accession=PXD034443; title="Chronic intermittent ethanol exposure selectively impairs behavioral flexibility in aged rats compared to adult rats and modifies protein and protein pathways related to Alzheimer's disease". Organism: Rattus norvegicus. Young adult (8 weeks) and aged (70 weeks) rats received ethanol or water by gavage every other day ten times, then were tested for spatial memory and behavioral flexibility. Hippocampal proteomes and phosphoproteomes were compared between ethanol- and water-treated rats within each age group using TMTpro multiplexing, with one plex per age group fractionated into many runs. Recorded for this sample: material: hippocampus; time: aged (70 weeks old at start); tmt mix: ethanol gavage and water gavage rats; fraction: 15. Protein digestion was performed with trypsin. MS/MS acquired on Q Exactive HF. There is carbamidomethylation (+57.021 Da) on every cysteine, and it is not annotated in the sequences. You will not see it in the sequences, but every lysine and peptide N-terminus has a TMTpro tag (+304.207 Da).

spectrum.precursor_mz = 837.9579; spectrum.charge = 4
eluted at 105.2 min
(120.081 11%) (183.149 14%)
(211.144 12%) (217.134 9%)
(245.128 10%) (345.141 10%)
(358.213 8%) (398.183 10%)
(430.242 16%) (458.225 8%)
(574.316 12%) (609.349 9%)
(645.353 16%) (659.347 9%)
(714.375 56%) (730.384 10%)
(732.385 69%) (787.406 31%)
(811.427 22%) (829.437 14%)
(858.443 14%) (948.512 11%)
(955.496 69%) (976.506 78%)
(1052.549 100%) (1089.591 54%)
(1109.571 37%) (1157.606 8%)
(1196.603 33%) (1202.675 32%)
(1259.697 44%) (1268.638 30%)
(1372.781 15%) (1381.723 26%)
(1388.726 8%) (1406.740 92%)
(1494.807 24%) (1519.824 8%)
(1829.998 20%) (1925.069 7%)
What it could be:
- GPDASPFLLGLLTNELPLSGPPAGATQPSAR, probability 99%
Monoisotopic mass: 3347.8050 Da | Matched intensity: 90% | Cleavages seen: 20 of 30 | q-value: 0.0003 | Taxon: Rattus norvegicus | Measured neutral mass: 3347.802 Da
Marked peaks: imm(F) (120.081), int LP-CO (183.149), int LP (211.144), int PF-CO (217.134), int PF (245.128), int TNE (345.141), int PFL (358.213), y4 (430.242), int LTNE (458.225), b3 (574.316), b4 (645.353), y6 (659.347), b5-H2O (714.375), y7 (730.384), b5 (732.385), y8 (787.406), b6-H2O (811.427), b6 (829.437), y9 (858.443), a7 (948.512), y10 (955.496), b7 (976.506), y11 (1052.549), b8 (1089.591), y12 (1109.571), y13 (1196.603), b9 (1202.675), b10 (1259.697), b11 (1372.781), y15-H2O (1388.726), y15 (1406.740), y16 (1519.824), b15 (1829.998), b16-H2O (1925.069)